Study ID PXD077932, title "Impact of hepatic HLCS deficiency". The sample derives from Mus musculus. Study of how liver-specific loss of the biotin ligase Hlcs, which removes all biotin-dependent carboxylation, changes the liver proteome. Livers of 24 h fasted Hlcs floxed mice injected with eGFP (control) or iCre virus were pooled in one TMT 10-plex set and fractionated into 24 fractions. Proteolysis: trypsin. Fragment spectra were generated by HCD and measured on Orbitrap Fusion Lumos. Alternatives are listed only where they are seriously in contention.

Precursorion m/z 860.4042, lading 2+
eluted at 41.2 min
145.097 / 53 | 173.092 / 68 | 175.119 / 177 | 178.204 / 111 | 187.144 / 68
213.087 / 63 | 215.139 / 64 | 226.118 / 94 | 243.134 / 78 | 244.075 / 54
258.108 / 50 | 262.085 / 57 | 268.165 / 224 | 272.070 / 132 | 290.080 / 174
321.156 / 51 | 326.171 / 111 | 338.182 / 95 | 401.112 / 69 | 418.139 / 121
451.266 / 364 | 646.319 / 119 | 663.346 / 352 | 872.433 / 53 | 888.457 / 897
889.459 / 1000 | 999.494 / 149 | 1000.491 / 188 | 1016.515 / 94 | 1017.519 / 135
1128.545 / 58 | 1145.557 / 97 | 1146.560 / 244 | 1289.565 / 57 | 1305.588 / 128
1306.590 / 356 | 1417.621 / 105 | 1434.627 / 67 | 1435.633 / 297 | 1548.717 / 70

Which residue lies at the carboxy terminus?
R (arginine).

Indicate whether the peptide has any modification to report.
Yes. Present: carbamidomethylation on C5.

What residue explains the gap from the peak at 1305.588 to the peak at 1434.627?
Gap: 129.039 | Match: glutamate (E) | Residue mass: 129.043

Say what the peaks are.
175.119 y1+
338.182 y2+
451.266 y3+
663.346 y5+
888.457 y7+
1016.515 y8+
1145.557 y9+
1305.588 y10+
1434.627 y11+
173.092 b2+
321.156 y2-NH3+
646.319 y5-NH3+
999.494 y8-NH3+
268.165 b3-H2O+
145.097 a2+
187.144 int(TI-CO)
213.087 int(PD)
215.139 int(TI)
226.118 int(QP)
243.134 int(IE)
258.108 int(EQ)
262.085 int(EC[Carbamidomethyl]-CO)
272.070 int(EC[Carbamidomethyl]-H2O)
290.080 int(EC[Carbamidomethyl])
326.171 int(PDL)
418.139 int(C[Carbamidomethyl]EQ)
889.459 y7+ iso1
1000.491 y8-NH3+ iso1

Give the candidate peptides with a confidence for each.
ATIEC[Carbamidomethyl]EQPQPDLYR
Match probability: 0.99